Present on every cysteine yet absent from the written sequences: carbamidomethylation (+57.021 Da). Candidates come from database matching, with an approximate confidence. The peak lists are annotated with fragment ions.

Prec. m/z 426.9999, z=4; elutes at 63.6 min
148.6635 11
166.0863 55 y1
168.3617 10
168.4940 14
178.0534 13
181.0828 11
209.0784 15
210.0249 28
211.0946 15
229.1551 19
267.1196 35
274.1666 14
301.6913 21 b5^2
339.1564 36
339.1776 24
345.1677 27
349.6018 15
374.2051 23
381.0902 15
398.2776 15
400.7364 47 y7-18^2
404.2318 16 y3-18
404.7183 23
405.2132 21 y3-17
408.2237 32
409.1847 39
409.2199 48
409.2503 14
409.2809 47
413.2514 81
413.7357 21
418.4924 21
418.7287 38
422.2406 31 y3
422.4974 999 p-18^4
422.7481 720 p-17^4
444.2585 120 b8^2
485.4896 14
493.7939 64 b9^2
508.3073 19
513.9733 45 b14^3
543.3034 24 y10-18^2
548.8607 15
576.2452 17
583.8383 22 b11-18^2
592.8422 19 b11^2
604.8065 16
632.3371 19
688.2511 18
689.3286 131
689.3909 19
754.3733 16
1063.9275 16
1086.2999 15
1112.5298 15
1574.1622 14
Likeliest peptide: GLRFKGLDVPTVQKF
Est. probability: 0.90
Other candidates: none close
Formula: C80H129N21O20 | Explained intensity: 68% | Cleavages seen: 6 of 14 | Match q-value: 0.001 | Source protein: Uncharacterized protein (CHLRE_06g272850v5, A8HVP7) | Location: 60-74 | Protein's organism: Chlamydomonas reinhardtii

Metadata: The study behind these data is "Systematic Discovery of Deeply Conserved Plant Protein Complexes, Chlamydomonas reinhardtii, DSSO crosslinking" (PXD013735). The material is from Chlamydomonas reinhardtii. Sample details: run type: fraction series; strain: UTEX 90; material: whole-cell native extract; treatment: DSSO crosslinking (0.5 mM, 1 hour); extract: size exclusion chromatography fraction of native extract; fraction: SEC fraction 15. Proteolytic enzyme: chymotrypsin. Recorded with CID fragmentation (instrument: Orbitrap Fusion Lumos).